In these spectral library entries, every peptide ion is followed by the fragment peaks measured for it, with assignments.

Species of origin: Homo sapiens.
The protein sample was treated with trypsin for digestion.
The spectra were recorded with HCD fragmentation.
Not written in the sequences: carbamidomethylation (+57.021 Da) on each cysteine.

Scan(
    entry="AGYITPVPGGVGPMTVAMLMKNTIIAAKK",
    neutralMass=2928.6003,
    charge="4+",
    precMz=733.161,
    data={
    129.103: (93, "y1-H2O"),
    136.077: (536, "imm Y"),
    155.082: (72, "internal PG"),
    169.135: (233, "internal PV-CO"),
    197.130: (168, "internal PV"),
    199.109: (46, "internal TP"),
    212.104: (97, "internal PGG"),
    215.140: (57, "internal IT"),
    247.109: 64,
    249.161: 81,
    283.178: 172,
    292.131: (480, "b3"),
    298.178: (193, "internal TPV"),
    311.173: (152, "internal VPGG"),
    330.147: (66, "internal PMT"),
    334.179: (33, "internal GYI"),
    340.201: 53,
    347.173: 54,
    348.155: 41,
    360.193: 40,
    365.184: 90,
    368.195: (62, "internal PGGVG"),
    375.169: 198,
    377.220: (188, "a4"),
    378.216: 41,
    393.179: 134,
    405.216: (110, "b4"),
    417.217: 32,
    417.285: (55, "y4"),
    435.226: (33, "internal GYIT"),
    443.231: 46,
    460.259: 62,
    461.243: 48,
    478.269: (110, "a5"),
    488.253: (286, "b5-H2O"),
    506.264: (285, "b5"),
    530.369: (71, "y5"),
    571.291: 35,
    585.306: (39, "b6-H2O"),
    589.301: 36,
    603.317: (71, "b6"),
    621.023: (41, "y17+++"),
    621.359: (58, "y17+++ iso1"),
    640.031: (35, "y18+++"),
    640.365: (52, "y18+++ iso1"),
    684.375: (93, "b7-H2O"),
    702.386: (166, "b7"),
    716.927: (49, "y13++"),
    737.417: 32,
    743.421: (999, "y22+++"),
    766.461: (33, "y14++"),
    776.443: (52, "y23+++"),
    808.796: (32, "y24+++"),
    816.984: (77, "y15++"),
    842.478: (162, "y25+++"),
    858.549: (65, "y8"),
    895.479: (31, "b10-H2O"),
    913.483: (59, "b10"),
    931.033: (194, "y17++"),
    959.543: (329, "y18++"),
    1037.590: (67, "y20++"),
    1066.102: (113, "y21++"),
    1114.627: (613, "y22++"),
    1117.673: (31, "y10")
}
)
P(correct): 0.99

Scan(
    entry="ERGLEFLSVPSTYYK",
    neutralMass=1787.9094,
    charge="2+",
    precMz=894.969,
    data={
    110.072: 59,
    120.082: (110, "imm F"),
    129.103: (317, "y1-H2O"),
    130.087: (235, "y1-NH3"),
    136.076: (579, "imm Y"),
    147.114: (431, "y1"),
    159.092: 56,
    167.082: (52, "internal PS-H2O"),
    175.120: 76,
    185.093: (51, "internal PS"),
    215.140: 52,
    223.109: 82,
    234.146: 57,
    250.120: 112,
    251.102: 62,
    265.119: (46, "internal TY"),
    268.130: 216,
    269.127: (82, "b2-NH3"),
    279.135: 42,
    286.148: 107,
    292.166: (101, "y2-H2O"),
    299.140: 67,
    310.178: (654, "y2"),
    380.147: 87,
    421.212: 97,
    431.193: 67,
    449.204: (81, "internal PSTY"),
    457.743: (47, "b8-H2O++"),
    473.242: (201, "y3"),
    507.278: (76, "b9-H2O++"),
    574.291: (118, "y4"),
    584.275: 69,
    585.302: (134, "b5"),
    612.271: (61, "internal PSTYY"),
    649.844: (96, "b12-H2O++"),
    661.321: (46, "y5"),
    732.375: (72, "b6"),
    740.367: 64,
    758.376: (999, "y6"),
    807.928: 43,
    808.432: 69,
    808.934: 76,
    830.445: (159, "y14++"),
    845.455: (149, "b7"),
    857.452: (76, "y7"),
    876.955: 52,
    877.450: 111,
    885.963: (478, "parent-H2O++"),
    914.475: (106, "b8-H2O"),
    932.488: (158, "b8"),
    944.477: (115, "y8"),
    985.548: 50,
    1003.563: (333, "a9"),
    1013.545: (120, "b9-H2O"),
    1031.558: (917, "b9"),
    1204.630: (51, "y10"),
    1215.640: (56, "b11"),
    1272.676: 44,
    1298.676: (174, "b12-H2O"),
    1316.688: (110, "b12"),
    1451.763: (93, "a13"),
    1479.753: (227, "b13"),
    1614.823: (45, "a14"),
    1642.826: (97, "b14")
}
)
P(correct): 0.99

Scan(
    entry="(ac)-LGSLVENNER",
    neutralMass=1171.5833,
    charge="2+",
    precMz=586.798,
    data={
    100.641: 21,
    102.054: (20, "imm E"),
    103.208: 19,
    110.071: 59,
    110.095: 25,
    120.081: 34,
    128.107: (342, "a1"),
    129.102: 86,
    130.085: 22,
    136.076: 36,
    139.123: 51,
    147.112: 73,
    150.229: 19,
    157.133: 42,
    167.117: 51,
    173.129: (35, "internal SL-CO"),
    175.119: (81, "y1"),
    185.128: (100, "a2"),
    185.164: (46, "internal LV-CO"),
    187.144: 58,
    195.113: (137, "b2-H2O"),
    201.123: (50, "internal SL"),
    213.123: (178, "b2"),
    213.160: (24, "internal LV"),
    215.138: 54,
    219.117: 33,
    244.163: 32,
    254.150: 29,
    258.143: (20, "internal GSL"),
    264.134: 50,
    272.160: (70, "a3"),
    282.144: (214, "b3-H2O"),
    300.155: (450, "b3"),
    349.223: 105,
    358.228: 20,
    367.234: 82,
    377.217: 29,
    380.681: (29, "y6++"),
    385.246: (77, "a4"),
    395.228: (149, "b4-H2O"),
    413.239: (107, "b4"),
    418.206: (34, "y3"),
    512.305: (34, "b5"),
    532.246: (184, "y4"),
    550.257: 21,
    577.360: 42,
    577.788: (20, "parent-H2O++"),
    642.600: 20,
    643.270: 53,
    661.289: (864, "y5"),
    691.514: 21,
    713.394: 34,
    743.334: (31, "y6-NH3"),
    760.357: (999, "y6"),
    761.374: 37,
    774.402: 37,
    827.452: 22,
    873.437: (272, "y7"),
    924.571: 39,
    957.464: 24,
    960.472: (459, "y8"),
    999.497: 36,
    1017.495: (364, "y9"),
    1059.499: 50
}
)
P(correct): 0.99